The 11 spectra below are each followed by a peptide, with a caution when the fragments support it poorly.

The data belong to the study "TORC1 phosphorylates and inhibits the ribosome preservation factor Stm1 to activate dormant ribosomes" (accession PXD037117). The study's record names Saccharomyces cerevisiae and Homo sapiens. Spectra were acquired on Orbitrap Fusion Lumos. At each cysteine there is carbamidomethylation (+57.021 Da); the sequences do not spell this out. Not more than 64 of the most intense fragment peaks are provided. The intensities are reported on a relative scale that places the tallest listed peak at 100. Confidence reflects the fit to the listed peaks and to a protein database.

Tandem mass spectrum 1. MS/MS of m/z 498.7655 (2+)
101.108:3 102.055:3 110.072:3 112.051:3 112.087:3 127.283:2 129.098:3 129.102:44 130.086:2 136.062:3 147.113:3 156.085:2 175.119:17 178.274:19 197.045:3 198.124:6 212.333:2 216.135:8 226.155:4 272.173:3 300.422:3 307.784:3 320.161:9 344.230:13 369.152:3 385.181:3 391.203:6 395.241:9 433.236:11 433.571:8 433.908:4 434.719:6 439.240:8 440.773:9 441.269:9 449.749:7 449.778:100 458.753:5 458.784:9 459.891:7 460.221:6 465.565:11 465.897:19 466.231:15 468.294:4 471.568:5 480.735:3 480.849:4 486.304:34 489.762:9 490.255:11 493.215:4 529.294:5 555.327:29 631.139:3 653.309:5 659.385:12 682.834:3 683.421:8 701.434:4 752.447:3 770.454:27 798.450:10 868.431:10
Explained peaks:
449.778,p-98^2+
486.304,y4
555.327,y5-98
770.454,y7-98
175.119,y1
344.230,b3
490.255,p-17^2+
868.431,y7
489.762,p-18^2+
216.135,b2
683.421,y6-98
391.203,y6^2+
434.719,y7^2+
198.124,b2-18
653.309,y5
468.294,y4-18
493.215,b4-18
112.087,immonium R-17
101.108,a1
Call: KSKS(ph)PTLR
ID confidence: very strong
Other candidates: none close

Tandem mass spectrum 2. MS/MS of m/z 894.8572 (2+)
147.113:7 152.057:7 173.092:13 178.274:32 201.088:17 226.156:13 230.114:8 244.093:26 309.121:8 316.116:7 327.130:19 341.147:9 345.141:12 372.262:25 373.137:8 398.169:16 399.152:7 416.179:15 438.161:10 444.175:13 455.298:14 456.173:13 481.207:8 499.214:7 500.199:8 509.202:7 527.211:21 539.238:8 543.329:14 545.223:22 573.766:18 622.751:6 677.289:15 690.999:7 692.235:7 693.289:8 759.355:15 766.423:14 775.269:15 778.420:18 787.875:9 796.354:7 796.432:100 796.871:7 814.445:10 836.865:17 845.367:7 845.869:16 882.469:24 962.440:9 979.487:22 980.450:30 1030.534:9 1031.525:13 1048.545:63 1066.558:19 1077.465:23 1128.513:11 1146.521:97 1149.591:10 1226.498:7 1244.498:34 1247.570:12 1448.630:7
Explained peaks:
1146.521,y10-98
1244.498,y10
980.450,y8
244.093,int DGA
372.262,y3
882.469,y8-98
545.223,b6
527.211,b6-18
573.766,y10-98^2+
201.088,b2
845.869,p-98^2+
416.179,a5
455.298,y4-98
173.092,a2
444.175,b5
345.141,a4
1247.570,y11-98
962.440,y8-18
373.137,b4
230.114,int GAT
147.113,y1
316.116,b3
796.354,y6
1226.498,y10-18
692.235,int PS(ph)PSNE
622.751,y10^2+
Call: AEDGATPS(ph)PSNET(ph)PKK
ID confidence: very strong
Other candidates: none close

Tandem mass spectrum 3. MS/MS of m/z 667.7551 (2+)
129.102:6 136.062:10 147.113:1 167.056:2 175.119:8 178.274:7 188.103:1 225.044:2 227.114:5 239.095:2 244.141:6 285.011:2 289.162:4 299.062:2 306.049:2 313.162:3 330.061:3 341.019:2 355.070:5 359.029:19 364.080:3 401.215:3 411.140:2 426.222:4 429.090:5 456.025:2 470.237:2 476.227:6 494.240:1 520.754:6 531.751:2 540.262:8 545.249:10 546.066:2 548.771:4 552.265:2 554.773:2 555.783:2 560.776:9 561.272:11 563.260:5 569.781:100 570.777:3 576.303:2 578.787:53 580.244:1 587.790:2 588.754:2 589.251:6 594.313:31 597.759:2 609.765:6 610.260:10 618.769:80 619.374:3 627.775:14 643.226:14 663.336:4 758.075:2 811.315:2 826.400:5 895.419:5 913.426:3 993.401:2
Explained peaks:
618.769,p-98^2+
594.313,y5
643.226,b5-98
175.119,y1
476.227,b4-98
244.141,b2
826.400,y7-98
227.114,b2-17
663.336,y6-98
426.222,y3
289.162,y2
313.162,b3-98
993.401,y8-98
411.140,b3
811.315,b7-98
Call: SRS(ph)YS(ph)PAHNR
ID confidence: strong
Other candidates: S(ph)RSYS(ph)PAHNR (very weak)
The fragments leave the site open.

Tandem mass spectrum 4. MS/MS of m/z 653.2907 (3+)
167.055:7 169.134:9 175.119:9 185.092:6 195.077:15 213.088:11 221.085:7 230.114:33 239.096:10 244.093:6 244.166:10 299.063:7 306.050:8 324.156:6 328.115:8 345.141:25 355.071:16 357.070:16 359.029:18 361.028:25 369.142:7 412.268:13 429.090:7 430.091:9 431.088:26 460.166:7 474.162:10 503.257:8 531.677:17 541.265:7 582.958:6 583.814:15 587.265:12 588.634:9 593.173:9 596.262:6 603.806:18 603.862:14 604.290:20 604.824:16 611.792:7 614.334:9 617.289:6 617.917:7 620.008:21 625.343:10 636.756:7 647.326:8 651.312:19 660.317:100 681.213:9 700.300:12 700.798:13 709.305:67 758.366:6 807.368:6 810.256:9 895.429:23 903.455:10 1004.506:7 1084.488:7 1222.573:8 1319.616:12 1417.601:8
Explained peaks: none
Call: unidentified

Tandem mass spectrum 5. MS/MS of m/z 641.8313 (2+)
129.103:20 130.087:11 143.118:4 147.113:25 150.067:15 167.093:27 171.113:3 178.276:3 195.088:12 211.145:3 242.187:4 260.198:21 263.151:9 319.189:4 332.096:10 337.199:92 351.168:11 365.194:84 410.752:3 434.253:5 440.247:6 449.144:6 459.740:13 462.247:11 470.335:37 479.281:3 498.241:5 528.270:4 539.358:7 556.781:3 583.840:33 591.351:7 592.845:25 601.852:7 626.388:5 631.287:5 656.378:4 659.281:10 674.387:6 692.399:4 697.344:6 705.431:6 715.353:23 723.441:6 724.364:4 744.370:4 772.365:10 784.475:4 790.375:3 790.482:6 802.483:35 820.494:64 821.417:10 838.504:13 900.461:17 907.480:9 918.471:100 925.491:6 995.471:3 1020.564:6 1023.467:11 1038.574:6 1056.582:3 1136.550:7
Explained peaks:
918.471,y8
337.199,a4
365.194,b4
820.494,y8-98
470.335,y4
167.093,int GH-28
592.845,p-98^2+
147.113,y1
715.353,b8-98
260.198,y2
129.103,y1-18
900.461,y8-18
459.740,y8^2+
195.088,int GH
1023.467,b10
130.087,y1-17
462.247,b5
821.417,y7
659.281,int PPSS(ph)PL
1136.550,b11
539.358,y5-98
449.144,int PPSS(ph)
1038.574,b11-98
723.441,y7-98
925.491,b10-98
434.253,a5
626.388,y6-98
528.270,y9^2+
242.187,y2-18
143.118,a2
724.364,y6
995.471,a10
556.781,y10^2+
410.752,y8-98^2+
479.281,y9-98^2+
211.145,int PL
171.113,b2
Call: GLGHPPSS(ph)PLLK
ID confidence: strong
Other candidates: GLGHPPS(ph)SPLLK (very weak)
The fragments leave the site open.

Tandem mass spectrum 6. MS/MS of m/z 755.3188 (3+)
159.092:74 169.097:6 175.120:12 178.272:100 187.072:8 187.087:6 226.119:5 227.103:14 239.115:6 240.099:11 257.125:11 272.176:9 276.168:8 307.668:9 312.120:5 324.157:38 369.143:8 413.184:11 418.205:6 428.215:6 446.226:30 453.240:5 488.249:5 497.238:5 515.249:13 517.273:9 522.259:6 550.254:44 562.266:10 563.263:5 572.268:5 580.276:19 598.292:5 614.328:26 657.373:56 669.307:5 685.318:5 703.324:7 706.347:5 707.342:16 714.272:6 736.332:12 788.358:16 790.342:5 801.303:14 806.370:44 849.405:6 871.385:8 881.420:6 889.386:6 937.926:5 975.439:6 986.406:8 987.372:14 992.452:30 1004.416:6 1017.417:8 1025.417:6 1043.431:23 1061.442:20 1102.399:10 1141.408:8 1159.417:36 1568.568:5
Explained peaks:
159.092,immonium W
806.370,b7
550.254,int PPEPE
324.157,int PPE
1159.417,y11
992.452,b8
446.226,y4
1061.442,y11-98
580.276,b5
788.358,b7-18
227.103,int PE
801.303,y7
987.372,y9
515.249,y5-98
736.332,int PPEPEW
413.184,int PEW
257.125,b2
240.099,b2-17
562.266,b5-18
1102.399,y10
1141.408,y11-18
187.072,int GE
703.324,y7-98
1004.416,y18^2+
428.215,y4-18
239.115,b2-18
889.386,y9-98
714.272,y6
226.119,int QP
563.263,b5-18 13C
Call: QQPPEPEWIGDGESTS(ph)PSDK
ID confidence: strong
Other candidates: none close

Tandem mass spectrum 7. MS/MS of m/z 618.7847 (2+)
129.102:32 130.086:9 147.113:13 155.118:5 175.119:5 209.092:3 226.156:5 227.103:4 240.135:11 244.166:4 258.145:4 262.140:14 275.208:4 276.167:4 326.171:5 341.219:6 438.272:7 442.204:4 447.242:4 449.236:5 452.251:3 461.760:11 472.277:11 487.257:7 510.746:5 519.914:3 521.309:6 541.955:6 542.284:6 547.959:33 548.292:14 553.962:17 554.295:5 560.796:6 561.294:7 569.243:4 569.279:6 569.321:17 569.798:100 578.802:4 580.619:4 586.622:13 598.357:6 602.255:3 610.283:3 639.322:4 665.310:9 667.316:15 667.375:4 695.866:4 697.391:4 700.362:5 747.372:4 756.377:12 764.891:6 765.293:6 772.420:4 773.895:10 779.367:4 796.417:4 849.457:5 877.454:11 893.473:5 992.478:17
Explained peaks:
569.798,p-98^2+
129.102,y1-18
992.478,b9-98
667.316,b6-98
262.140,y2
147.113,y1
877.454,b8-98
461.760,y8-98^2+
472.277,y4
130.086,y1-17
765.293,b6
326.171,int PLD
510.746,y8^2+
697.391,y6
442.204,b4-98
Call: TDS(ph)RPQPLDK
ID confidence: strong
Other candidates: T(ph)DSRPQPLDK (very weak)
The fragments leave the site open.

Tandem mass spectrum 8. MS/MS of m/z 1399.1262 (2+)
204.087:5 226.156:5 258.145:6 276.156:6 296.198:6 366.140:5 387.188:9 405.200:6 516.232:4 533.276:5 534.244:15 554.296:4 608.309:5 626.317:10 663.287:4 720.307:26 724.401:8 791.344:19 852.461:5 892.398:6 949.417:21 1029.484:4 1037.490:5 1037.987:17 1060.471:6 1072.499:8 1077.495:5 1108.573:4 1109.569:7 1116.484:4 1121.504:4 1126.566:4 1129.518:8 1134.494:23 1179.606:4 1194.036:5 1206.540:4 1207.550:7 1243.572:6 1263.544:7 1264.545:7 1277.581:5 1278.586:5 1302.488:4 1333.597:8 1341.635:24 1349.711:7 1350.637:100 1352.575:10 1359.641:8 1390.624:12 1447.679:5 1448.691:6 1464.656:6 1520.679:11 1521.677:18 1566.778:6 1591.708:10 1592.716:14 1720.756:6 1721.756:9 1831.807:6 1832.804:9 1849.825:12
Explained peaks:
720.307,y6
1134.494,y11
791.344,y7
1521.677,y15 13C
534.244,y4
1592.716,y16 13C
1390.624,p-17^2+
1520.679,y15
626.317,b6-98
1591.708,y16
387.188,y3-18
1721.756,b16 13C
1832.804,b17-17 13C
1333.597,y25-18^2+
1349.711,b13-98
1264.545,y12 13C
1263.544,y12
1448.691,b13 13C
276.156,y2
296.198,b3-18
1831.807,b17-17
258.145,y2-18
1720.756,b16
1060.471,b9-17
405.200,y3
892.398,y8
1077.495,b9
1037.490,y20^2+
1278.586,b11 13C
1277.581,b11
226.156,int PK
1447.679,b13
663.287,y5
1179.606,b11-98
1206.540,b10
1108.573,b10-98
1116.484,y11-18
554.296,int PKQEA
516.232,y4-18
Call: LTVENS(ph)PKQEAGISEGQGTAGEEEEK
ID confidence: strong
Other candidates: LT(ph)VENSPKQEAGISEGQGTAGEEEEK (very weak)
The fragments leave the site open.

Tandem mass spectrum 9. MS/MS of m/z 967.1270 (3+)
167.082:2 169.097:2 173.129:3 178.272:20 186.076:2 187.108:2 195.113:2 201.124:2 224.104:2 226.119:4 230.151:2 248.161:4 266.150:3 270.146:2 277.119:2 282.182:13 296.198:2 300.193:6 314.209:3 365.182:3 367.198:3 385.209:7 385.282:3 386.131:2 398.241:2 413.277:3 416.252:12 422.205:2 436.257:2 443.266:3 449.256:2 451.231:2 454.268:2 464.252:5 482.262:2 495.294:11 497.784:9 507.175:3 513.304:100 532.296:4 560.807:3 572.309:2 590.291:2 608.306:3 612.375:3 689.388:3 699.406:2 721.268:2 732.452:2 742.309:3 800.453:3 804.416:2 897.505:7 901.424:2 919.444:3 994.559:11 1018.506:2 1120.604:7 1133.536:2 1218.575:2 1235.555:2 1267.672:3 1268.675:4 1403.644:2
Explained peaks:
513.304,y5
282.182,b3-18
416.252,y4
495.294,y5-18
994.559,y10
497.784,y10^2+
897.505,y9
385.209,int PTSV
1120.604,y12-98
300.193,b3
1268.675,y13-98 13C
248.161,y2
532.296,y11-98^2+
314.209,int SLL
919.444,b8
612.375,y6
266.150,int PPA
413.277,b4
1267.672,y13-98
367.198,int PPAT
560.807,y12-98^2+
173.129,int SL-28
385.282,a4
689.388,b6
507.175,int FEDD
800.453,y8
201.124,int SL
296.198,int SLL-18
195.113,int PP
277.119,int FE
187.108,b2
449.256,y9^2+
169.097,b2-18
482.262,int PPTSV
1403.644,b14-18
230.151,y2-18
1218.575,y12
1018.506,b9
398.241,y4-18
270.146,int PAT
1133.536,b10
699.406,y7
804.416,b7
Call: VSLLFEDDVDSGGSLFGS(ph)PPTSVPPATK
ID confidence: very strong
Other candidates: none close

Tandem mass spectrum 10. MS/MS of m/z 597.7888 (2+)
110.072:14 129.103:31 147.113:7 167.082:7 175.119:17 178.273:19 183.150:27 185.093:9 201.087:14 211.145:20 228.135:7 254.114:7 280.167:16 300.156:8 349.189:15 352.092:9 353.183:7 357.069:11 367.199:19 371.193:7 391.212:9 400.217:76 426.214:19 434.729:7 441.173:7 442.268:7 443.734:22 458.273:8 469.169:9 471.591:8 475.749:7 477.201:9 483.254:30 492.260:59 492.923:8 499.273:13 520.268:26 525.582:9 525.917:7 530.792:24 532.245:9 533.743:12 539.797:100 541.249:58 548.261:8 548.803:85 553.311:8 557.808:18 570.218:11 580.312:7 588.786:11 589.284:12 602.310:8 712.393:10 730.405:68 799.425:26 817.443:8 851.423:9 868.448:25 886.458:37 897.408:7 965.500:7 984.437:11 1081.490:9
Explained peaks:
548.803,p-98^2+
400.217,y7-98^2+
730.405,y6
492.260,y9-98^2+
541.249,y9^2+
886.458,y8-98
129.103,y1-18
183.150,a2
520.268,y4
799.425,y7-98
443.734,y8-98^2+
211.145,b2
367.199,b4-98
280.167,b3-18
589.284,p-18^2+ 13C
984.437,y8
588.786,p-18^2+
352.092,int PSS(ph)
1081.490,y9
532.245,y9-18^2+
185.093,int PS
167.082,int PS-18
147.113,y1
897.408,y7
475.749,b9-98^2+
Call: LPSS(ph)PLGCRK
ID confidence: very strong
Other candidates: none close

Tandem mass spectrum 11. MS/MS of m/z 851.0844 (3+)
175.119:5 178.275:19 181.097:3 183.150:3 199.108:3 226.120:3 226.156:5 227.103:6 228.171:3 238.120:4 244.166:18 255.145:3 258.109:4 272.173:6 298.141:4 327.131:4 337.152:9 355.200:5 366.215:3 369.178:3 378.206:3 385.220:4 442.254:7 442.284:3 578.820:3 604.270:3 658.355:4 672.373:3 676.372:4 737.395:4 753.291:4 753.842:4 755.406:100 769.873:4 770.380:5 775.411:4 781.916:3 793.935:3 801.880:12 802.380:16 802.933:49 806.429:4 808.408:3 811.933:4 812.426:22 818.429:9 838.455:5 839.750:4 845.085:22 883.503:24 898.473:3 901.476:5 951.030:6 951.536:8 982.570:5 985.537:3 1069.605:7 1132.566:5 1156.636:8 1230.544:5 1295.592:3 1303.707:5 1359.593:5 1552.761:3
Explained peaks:
755.406,y7
883.503,y8
845.085,p-18^3+
337.152,b3-18
818.429,p-98^3+
1156.636,y11
951.536,y18^2+ 13C
1069.605,y10
442.254,y8^2+
272.173,y2
227.103,b2
951.030,y18^2+
982.570,y9
1230.544,b11-18
226.156,int PK
838.455,y16^2+
175.119,y1
1303.707,y12
258.109,int QE
737.395,y7-18
658.355,y6
255.145,y2-17
378.206,y7^2+
226.120,int PQ
442.284,y4
985.537,y19-98^2+
228.171,int VK
781.916,y15^2+
199.108,a2
898.473,b17-98^2+
578.820,y11^2+
Call: EPQES(ph)PKITSAFSSVKPSEAVPR
ID confidence: very strong
Other candidates: none close